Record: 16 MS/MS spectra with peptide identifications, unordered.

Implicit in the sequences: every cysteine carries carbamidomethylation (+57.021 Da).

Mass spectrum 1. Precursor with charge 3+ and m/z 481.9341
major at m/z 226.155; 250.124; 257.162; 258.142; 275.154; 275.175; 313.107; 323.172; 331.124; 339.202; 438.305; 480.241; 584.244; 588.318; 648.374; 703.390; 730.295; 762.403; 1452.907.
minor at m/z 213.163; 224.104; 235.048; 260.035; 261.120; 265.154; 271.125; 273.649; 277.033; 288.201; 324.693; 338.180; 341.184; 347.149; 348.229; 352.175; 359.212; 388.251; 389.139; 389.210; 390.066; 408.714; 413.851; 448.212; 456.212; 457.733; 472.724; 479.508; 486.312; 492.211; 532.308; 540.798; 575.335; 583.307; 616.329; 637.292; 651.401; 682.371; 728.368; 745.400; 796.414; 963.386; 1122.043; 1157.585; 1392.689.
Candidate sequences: {"LVGPVSENYPLQK": 0.90}
Mods: none
Annotation:
213.163,b(2)
257.162,y(2)-H2O
258.142,y(2)-NH3
275.175,y(2)
324.693,y(5)++
331.124,int SEN
339.202,int PLQ
341.184,int GPVS
388.251,y(3)
616.329,y(11)++
648.374,y(5)
682.371,b(7)
745.400,y(6)-NH3
762.403,y(6)
796.414,b(8)
1157.585,y(10)-NH3

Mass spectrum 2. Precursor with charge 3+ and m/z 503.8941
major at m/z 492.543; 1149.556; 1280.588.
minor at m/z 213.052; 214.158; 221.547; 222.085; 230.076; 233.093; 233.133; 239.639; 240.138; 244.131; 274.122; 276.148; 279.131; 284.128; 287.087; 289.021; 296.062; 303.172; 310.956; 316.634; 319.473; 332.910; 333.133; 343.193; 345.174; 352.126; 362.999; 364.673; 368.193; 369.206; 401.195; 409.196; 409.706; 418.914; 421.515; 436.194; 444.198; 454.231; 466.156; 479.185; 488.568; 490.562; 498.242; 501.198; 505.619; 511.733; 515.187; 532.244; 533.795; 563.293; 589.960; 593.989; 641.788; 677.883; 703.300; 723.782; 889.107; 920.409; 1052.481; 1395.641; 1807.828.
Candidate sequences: {"NDMPNRDIEYDK": 0.90}
Mods: none
Annotation:
213.052,b(2)-NH3
230.076,b(2)
244.131,y(2)-H2O
1052.481,y(8)
1149.556,y(9)
1280.588,y(10)
1395.641,y(11)

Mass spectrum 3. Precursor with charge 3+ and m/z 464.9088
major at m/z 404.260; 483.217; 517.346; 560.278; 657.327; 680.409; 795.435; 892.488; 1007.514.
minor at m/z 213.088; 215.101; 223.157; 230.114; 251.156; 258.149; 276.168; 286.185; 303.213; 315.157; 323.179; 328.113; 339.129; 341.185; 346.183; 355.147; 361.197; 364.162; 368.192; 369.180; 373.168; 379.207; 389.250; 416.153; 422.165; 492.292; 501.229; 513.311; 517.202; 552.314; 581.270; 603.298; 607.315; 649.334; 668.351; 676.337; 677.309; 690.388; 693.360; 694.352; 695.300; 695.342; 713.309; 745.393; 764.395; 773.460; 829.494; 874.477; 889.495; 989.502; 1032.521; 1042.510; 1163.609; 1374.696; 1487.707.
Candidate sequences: {"QTGVDPDYITRK": 0.99}
Mods: none
Annotation:
213.088,b(2)-NH3
215.101,int VD
230.114,b(2)
286.185,y(2)-NH3
303.213,y(2)
328.113,int DPD
368.192,b(4)-H2O
369.180,b(4)-NH3
404.260,y(3)
483.217,b(5)-H2O
501.229,b(5)
517.346,y(4)
680.409,y(5)
695.300,b(7)-H2O
713.309,b(7)
795.435,y(6)
874.477,y(7)-H2O
892.488,y(7)
989.502,y(8)-H2O
1007.514,y(8)
1163.609,y(10)

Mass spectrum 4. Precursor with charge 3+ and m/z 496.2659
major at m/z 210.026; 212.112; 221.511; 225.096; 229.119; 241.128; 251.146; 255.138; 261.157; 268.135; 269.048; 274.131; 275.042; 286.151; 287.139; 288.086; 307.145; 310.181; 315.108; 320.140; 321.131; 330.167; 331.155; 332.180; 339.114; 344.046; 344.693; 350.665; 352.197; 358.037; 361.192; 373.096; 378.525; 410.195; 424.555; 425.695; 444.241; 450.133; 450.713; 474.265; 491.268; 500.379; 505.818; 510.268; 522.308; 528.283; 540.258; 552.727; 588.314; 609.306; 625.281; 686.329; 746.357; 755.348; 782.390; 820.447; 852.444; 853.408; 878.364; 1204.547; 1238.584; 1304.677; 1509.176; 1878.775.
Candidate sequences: {"LHTIGININFGCK": 0.90}
Mods: only the fixed ones
Annotation:
251.146,b(2)
307.145,y(2)
352.197,b(3)
522.308,b(5)
625.281,y(5)

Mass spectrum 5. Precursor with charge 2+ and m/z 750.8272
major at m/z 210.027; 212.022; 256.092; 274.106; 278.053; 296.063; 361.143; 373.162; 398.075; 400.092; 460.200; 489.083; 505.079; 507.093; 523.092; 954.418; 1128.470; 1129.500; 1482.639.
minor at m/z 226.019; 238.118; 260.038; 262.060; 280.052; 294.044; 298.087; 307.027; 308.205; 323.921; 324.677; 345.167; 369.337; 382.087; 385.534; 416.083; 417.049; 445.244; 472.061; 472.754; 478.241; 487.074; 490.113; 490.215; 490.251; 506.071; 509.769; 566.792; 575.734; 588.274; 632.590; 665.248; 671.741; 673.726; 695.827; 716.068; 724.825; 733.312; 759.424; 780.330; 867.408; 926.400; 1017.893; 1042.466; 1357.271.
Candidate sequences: {"GTDVSSSEQDNSFK": 0.90}
Mods: none
Annotation:
256.092,b(3)-H2O
274.106,b(3)
460.200,b(5)
954.418,y(8)
1128.470,y(10)

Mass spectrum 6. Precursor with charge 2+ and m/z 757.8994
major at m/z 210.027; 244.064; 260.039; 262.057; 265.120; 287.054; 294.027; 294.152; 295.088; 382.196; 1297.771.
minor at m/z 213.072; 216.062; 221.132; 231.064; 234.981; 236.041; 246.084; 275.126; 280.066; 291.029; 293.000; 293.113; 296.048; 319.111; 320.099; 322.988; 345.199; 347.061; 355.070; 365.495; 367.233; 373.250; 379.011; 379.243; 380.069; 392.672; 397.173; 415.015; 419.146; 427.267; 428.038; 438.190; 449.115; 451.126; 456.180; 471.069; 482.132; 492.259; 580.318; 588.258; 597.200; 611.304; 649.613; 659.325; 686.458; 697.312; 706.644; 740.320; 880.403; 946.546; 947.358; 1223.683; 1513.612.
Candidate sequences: {"EYYLMEQLKGIK": 0.90}
Mods: none
Annotation:
265.120,a(2)
293.113,b(2)
456.180,b(3)
686.458,y(6)
946.546,y(8)

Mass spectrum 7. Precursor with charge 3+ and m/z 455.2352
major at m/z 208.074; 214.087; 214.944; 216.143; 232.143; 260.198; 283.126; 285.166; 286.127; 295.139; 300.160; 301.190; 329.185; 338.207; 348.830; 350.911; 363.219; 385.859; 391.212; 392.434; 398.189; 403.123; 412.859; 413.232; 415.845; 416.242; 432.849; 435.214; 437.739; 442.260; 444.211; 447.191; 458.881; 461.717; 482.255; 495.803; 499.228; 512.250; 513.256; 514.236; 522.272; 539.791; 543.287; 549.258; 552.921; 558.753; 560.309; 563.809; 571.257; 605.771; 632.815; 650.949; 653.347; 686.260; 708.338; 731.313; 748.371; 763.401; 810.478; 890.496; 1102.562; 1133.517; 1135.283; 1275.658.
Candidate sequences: {"VLELNSGECSKK": 0.90}
Mods: only the fixed ones
Annotation:
398.189,y(7)++
522.272,y(4)
632.815,y(11)++
708.338,y(6)
1133.517,y(10)-H2O

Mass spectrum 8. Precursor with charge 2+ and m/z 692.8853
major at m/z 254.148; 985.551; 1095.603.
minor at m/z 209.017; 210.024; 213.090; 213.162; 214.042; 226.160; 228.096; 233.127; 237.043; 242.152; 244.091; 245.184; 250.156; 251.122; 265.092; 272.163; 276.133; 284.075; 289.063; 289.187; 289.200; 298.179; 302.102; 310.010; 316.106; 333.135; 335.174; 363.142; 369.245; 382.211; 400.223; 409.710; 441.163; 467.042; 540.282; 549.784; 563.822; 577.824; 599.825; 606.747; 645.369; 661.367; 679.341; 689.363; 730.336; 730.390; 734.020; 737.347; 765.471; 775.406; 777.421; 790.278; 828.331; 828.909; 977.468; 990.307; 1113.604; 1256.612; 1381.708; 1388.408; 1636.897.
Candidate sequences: {"GTIQPINIMELR": 0.90}
Mods: none
Annotation:
254.148,b(3)-H2O
272.163,b(3)
382.211,b(4)-H2O
400.223,b(4)
661.367,y(5)
775.406,y(6)
985.551,y(8)
1095.603,y(9)-H2O
1113.604,y(9)

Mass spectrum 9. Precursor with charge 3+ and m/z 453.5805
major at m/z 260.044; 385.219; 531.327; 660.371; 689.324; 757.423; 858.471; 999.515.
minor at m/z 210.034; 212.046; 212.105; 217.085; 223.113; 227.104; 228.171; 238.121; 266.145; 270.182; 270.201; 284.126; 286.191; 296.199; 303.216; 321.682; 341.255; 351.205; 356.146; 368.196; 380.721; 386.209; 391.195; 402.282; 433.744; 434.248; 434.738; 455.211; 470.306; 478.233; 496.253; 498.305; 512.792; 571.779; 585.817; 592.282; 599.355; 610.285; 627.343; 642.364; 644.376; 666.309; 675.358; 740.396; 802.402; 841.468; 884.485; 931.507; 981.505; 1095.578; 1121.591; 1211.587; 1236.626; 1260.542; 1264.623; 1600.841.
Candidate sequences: {"DTIVKLPNSSER": 0.90}
Mods: none
Annotation:
217.085,b(2)
391.195,y(3)
478.233,y(4)
689.324,y(6)
802.402,y(7)

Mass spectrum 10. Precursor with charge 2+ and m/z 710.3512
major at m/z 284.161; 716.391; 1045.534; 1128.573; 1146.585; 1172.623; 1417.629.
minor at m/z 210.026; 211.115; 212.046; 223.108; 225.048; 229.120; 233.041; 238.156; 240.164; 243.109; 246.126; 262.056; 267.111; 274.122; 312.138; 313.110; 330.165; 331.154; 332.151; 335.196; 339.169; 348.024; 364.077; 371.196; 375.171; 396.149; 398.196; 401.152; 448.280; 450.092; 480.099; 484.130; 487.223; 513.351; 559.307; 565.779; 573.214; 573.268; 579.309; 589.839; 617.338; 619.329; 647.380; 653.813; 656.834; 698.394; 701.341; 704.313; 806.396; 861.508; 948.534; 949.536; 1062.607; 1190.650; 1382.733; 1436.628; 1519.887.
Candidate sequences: {"LCTPTMPSNGTLK": 0.90}
Mods: only the fixed ones
Annotation:
246.126,a(2)
274.122,b(2)
375.171,b(3)
573.268,b(5)
653.813,y(12)++
698.394,y(7)-H2O
701.341,parent-H2O++
704.313,b(6)
716.391,y(7)
1045.534,y(10)
1128.573,y(11)-H2O
1146.585,y(11)

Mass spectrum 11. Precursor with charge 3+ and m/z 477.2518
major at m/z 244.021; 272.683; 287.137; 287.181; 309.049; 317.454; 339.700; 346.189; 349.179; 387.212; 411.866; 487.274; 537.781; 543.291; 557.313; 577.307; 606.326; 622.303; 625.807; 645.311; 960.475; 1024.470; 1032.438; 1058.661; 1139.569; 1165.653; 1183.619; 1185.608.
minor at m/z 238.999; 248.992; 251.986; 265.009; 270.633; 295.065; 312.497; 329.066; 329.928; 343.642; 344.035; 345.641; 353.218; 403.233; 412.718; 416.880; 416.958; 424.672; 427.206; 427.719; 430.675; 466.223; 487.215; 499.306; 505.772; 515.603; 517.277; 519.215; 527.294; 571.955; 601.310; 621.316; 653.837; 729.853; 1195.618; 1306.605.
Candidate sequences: {"AEQQPPTFKEVR": 0.90}
Mods: none
Annotation:
339.700,y(5)++
403.233,y(3)
487.274,y(8)++
606.326,y(10)-H2O++

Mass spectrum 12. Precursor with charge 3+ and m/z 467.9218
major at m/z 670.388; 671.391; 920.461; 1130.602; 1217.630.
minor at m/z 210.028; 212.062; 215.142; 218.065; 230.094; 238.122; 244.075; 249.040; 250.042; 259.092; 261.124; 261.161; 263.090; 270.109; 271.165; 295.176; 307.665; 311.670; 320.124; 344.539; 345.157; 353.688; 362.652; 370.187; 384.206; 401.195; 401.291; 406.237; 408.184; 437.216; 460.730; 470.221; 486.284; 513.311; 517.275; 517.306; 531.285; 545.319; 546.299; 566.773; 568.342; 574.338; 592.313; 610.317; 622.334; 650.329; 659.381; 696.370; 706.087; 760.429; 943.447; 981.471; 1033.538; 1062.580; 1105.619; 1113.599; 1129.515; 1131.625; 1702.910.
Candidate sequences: {"IASPLCTLNERK": 0.99}
Mods: only the fixed ones
Annotation:
460.730,y(7)++
517.275,y(8)++
546.299,y(4)
659.381,y(5)
760.429,y(6)
920.461,y(7)
1033.538,y(8)
1130.602,y(9)
1217.630,y(10)

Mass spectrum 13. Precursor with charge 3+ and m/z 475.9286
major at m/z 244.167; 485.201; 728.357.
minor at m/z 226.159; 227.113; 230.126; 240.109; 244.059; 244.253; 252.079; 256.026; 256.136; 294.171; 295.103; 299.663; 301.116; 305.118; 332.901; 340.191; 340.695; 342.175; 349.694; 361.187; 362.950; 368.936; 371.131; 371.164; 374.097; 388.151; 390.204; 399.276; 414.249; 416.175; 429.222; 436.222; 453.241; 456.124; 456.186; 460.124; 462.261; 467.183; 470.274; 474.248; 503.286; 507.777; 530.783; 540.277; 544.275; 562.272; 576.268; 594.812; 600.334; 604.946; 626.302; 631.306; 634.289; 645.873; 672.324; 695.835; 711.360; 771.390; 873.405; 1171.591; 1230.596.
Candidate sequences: {"KQVNIDQPIENK": 0.90}
Mods: none
Annotation:
340.695,b(6)-H2O++
349.694,b(6)++
390.204,y(3)
453.241,b(4)-NH3
470.274,b(4)
503.286,y(4)
600.334,y(5)
711.360,y(6)-NH3

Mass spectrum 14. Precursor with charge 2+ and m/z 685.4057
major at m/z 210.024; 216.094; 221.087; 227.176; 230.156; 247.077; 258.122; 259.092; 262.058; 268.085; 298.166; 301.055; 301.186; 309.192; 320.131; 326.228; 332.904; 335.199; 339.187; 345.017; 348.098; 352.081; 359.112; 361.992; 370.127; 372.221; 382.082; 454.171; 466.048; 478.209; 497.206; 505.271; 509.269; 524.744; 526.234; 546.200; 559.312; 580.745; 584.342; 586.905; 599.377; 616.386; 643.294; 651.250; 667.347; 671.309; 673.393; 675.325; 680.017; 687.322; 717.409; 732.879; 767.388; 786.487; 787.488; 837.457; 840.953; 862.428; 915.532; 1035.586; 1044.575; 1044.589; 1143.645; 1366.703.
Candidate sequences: {"ILVEELGNILTR": 0.99}
Mods: none
Annotation:
227.176,b(2)
616.386,y(5)
786.487,y(7)
915.532,y(8)
1044.575,y(9)
1143.645,y(10)

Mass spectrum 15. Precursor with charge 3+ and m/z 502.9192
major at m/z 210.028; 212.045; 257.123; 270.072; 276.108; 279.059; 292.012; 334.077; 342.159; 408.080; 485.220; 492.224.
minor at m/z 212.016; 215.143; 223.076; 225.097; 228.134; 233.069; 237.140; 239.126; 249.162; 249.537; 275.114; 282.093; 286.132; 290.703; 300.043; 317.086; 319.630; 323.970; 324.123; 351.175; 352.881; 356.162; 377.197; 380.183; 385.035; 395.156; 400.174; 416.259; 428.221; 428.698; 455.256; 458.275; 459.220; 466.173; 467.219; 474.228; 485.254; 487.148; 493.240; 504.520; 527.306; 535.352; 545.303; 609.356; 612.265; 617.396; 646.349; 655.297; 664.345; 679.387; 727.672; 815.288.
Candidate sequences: {"LWQVPDIYDMAR": 0.90}
Mods: none
Annotation:
319.630,y(5)-NH3++
377.197,y(3)
428.221,b(3)
492.224,y(4)
527.306,b(4)
655.297,y(5)

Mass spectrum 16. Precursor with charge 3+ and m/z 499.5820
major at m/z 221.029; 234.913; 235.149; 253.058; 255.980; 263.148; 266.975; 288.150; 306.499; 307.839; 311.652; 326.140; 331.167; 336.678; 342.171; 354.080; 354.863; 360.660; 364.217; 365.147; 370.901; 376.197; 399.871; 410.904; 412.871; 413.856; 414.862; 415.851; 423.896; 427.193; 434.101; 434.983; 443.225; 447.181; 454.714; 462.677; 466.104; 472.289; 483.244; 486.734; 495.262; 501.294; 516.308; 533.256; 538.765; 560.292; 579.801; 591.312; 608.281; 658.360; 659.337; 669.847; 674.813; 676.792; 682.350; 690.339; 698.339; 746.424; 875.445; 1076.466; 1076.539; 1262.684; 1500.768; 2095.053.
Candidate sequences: {"TGYVSNEERINSK": 0.99}
Mods: none
Annotation:
331.167,y(3)-NH3
486.734,y(8)-NH3++
495.262,y(8)++
538.765,y(9)++
579.801,y(10)-NH3++
669.847,y(11)++
698.339,y(12)++
746.424,y(6)
875.445,y(7)
1076.539,y(9)

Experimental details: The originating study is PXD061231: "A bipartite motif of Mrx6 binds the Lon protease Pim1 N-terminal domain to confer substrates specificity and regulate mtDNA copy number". Sample origin: Saccharomyces cerevisiae. The study asks how the Pet20-domain protein Mrx6, with Pet20 and Mam33, regulates mitochondrial DNA copy number in budding yeast through the Lon protease Pim1. Mitochondrial proteomes and immunoprecipitates from wild-type and mutant strains were analysed by LC-MS/MS to find proteins stabilised when the Mrx6-Pim1 interaction is lost. Cleaved with trypsin. Data were collected on impact II. Peaks come from MaxQuant's processed lists, in which most multiply charged fragments are given as 1+.